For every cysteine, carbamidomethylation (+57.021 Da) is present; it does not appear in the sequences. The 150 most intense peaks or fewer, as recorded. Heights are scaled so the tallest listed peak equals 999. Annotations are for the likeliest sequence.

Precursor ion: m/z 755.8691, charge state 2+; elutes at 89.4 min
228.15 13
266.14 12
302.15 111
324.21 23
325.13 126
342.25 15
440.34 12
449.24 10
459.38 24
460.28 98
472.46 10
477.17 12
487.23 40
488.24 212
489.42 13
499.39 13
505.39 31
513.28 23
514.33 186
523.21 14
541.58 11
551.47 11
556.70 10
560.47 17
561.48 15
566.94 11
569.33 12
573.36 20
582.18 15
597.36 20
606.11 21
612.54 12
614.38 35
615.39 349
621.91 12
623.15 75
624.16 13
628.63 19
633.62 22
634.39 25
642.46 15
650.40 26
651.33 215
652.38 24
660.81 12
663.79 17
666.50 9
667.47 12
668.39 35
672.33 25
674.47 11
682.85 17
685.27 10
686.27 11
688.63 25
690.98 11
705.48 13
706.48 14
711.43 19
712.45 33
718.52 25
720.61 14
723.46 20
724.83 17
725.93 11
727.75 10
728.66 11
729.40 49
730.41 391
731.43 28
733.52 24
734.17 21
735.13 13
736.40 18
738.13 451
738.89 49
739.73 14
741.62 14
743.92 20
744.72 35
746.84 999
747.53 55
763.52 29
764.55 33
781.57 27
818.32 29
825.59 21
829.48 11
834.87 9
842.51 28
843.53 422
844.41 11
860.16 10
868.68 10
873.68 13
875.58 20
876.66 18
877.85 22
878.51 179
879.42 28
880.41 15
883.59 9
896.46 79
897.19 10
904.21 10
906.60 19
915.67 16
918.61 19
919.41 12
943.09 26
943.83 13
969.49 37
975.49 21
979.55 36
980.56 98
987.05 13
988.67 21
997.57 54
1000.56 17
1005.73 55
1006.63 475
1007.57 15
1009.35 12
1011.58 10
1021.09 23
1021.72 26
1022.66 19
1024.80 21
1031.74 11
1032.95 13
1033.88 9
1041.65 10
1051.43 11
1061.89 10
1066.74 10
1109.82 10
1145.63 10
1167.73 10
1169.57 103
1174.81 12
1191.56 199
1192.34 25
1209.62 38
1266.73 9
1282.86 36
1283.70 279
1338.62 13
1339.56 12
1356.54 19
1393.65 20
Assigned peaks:
302.15: y2 +FK(+8.01)
514.33: y4 +PD
615.39: y5 +T
730.41: y6 +D
843.53: y7 +I
1006.63: y8 +Y
1169.57: y9 +Y
1283.70: y10 +N
505.39: b4
668.39: b5 +Y
781.57: b6 +I
896.46: b7 +D
997.57: b8 +T
1209.62: b10 +PD
712.45: y6-H2O
324.21: b3-H2O
325.13: b3-NH3
487.23: b4-H2O
488.24: b4-NH3
650.40: b5-H2O
651.33: b5-NH3
763.52: b6-H2O
878.51: b7-H2O
979.55: b8-H2O
980.56: b8-NH3
1191.56: b10-H2O
969.49: a8
746.84: p-H2O^2
489.42: b4-NH3 13C
652.38: b5-NH3 13C
731.43: y6 13C
844.41: y7 13C
1007.57: y8 13C
Peptide matches: {"QVNYYIDTPDFK(+8.01)": "confident, 99%"}
Modifications: a heavy SILAC label on K12
Chemical formula: C64[13C]6H99N13[15N]2O22
Explained intensity: 65%
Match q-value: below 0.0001
Order not shown by the fragments: Q1-V2, P9-D10, F11-K12

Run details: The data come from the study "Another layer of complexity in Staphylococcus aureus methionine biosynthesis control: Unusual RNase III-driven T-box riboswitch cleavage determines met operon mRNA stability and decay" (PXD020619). The sample was obtained from Staphylococcus aureus subsp. aureus str. Newman. Digestion: trypsin. Tandem mass spectra were obtained by CID. Fragments were measured at unit resolution, so match them within 0.5 m/z.